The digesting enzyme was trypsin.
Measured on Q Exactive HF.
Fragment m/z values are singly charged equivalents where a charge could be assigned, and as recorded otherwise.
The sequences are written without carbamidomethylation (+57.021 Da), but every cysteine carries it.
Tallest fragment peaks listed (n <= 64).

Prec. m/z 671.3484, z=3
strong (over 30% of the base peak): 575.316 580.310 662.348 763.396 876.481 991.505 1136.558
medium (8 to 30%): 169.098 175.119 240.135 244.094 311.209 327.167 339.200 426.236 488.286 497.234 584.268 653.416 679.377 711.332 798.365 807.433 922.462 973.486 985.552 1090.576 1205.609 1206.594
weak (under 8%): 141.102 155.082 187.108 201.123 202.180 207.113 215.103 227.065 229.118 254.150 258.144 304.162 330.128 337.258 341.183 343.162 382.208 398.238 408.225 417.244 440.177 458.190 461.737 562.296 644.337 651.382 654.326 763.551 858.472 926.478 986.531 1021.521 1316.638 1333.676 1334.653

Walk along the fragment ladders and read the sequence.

Precursor m/z 671.3484, charge 3+, neutral mass 2011.023 Da.

y ladder from the C-terminus, baseline water + proton = 19.018:
y1 175.119: +156.101 = R
y2 304.162: +129.043 = E
y3 417.244: +113.082 = L/I
y4 488.286: +71.042 = A
y5 575.316: +87.030 = S
y6 662.348: +87.032 = S
y7 763.396: +101.048 = T
y8 876.481: +113.085 = L/I
y9 991.505: +115.024 = D
y10 1090.576: +99.071 = V
y11 1205.609: +115.033 = D
y12 1333.676: +128.067 = Q
Gap between the last y ion and the whole peptide (MH+): 678.35 = a gap, left open

Here is the b series, read from the N-terminus and starting from a proton (1.007):
b2 169.098: +168.091 = a mass that would fit A + P
b3 240.135: +71.037 = A
b4 339.200: +99.065 = V
b5 426.236: +87.036 = S
b7 580.310: +154.074 = a mass that would fit G + P
b8 679.377: +99.067 = V
b9 807.433: +128.056 = Q
b10 922.462: +115.029 = D
b11 1021.521: +99.059 = V
b12 1136.558: +115.037 = D

Together the steps give [168.091]AVS[154.074]VQDVDLTSSALER, with each open stretch written as its mass. Each L may be isoleucine.

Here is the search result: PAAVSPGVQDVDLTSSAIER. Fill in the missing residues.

168.091 Da is PA, whose residues add up to 168.090.
154.074 Da is PG, whose residues add up to 154.074.
Total: 2011.022 Da calculated, 2011.023 Da from the precursor.

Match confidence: very high
Ion assignments: [(141.102, "a2"), (155.082, "internal PG"), (169.098, "b2"), (175.119, "y1"), (187.108, "internal VS"), (201.123, "internal DL-28"), (215.103, "internal DV"), (229.118, "internal DL"), (240.135, "b3"), (244.094, "internal QD"), (254.150, "internal PGV"), (258.144, "internal AVS"), (304.162, "y2"), (311.209, "a4"), (330.128, "internal DVD"), (339.200, "b4"), (341.183, "internal VSPG"), (343.162, "internal VQD"), (382.208, "internal PGVQ"), (398.238, "a5"), (408.225, "b5-18"), (417.244, "y3"), (426.236, "b5"), (458.190, "internal QDVD"), (488.286, "y4"), (497.234, "internal PGVQD"), (562.296, "b7-18"), (575.316, "y5"), (580.310, "b7"), (644.337, "y6-18"), (651.382, "a8"), (662.348, "y6"), (679.377, "b8"), (763.396, "y7"), (807.433, "b9"), (858.472, "y8-18"), (876.481, "y8"), (922.462, "b10"), (973.486, "y9-18"), (991.505, "y9"), (1021.521, "b11"), (1090.576, "y10"), (1136.558, "b12"), (1205.609, "y11"), (1316.638, "y12-17"), (1333.676, "y12")]